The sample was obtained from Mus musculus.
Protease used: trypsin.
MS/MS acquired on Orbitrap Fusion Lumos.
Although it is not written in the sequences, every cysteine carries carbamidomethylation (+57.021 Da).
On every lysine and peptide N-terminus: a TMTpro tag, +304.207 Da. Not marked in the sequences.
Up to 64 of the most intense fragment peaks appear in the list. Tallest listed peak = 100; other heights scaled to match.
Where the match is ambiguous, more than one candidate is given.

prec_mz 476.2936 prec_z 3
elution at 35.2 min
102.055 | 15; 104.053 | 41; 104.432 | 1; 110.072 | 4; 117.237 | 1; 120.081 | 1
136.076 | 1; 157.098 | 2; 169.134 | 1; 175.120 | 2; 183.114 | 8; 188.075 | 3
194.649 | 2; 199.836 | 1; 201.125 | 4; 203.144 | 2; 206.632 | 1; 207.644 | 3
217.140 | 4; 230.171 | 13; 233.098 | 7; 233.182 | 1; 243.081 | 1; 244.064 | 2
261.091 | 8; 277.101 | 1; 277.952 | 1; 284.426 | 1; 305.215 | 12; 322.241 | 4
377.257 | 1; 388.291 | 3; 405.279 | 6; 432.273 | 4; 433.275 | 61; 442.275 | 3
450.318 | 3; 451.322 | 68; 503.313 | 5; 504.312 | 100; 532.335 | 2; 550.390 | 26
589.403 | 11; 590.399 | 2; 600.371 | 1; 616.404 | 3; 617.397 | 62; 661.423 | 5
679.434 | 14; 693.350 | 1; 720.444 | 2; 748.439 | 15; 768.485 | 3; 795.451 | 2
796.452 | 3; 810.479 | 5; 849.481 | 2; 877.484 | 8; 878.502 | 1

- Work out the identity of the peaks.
  y1 451.322
y2 550.390
y3 679.434
y4 810.479
b1 433.275
b2 504.312
b3 617.397
b4 748.439
b5 877.484
y3-H2O 661.423
b3-NH3 600.371
a1 405.279
a3 589.403
a4 720.444
a5 849.481
internal ME-CO 233.098
internal ME-H2O 243.081
internal ME 261.091
Imm-E 102.055
Imm-M 104.053
intact tag 305.215

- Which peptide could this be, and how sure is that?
  - QALMEVK (99%)

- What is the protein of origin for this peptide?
  Hexokinase-1 (Hk1, P17710), residues 538 to 544.

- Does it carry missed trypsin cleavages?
  Zero missed sites.

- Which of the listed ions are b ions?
  b1, b2, b3, b4 and b5.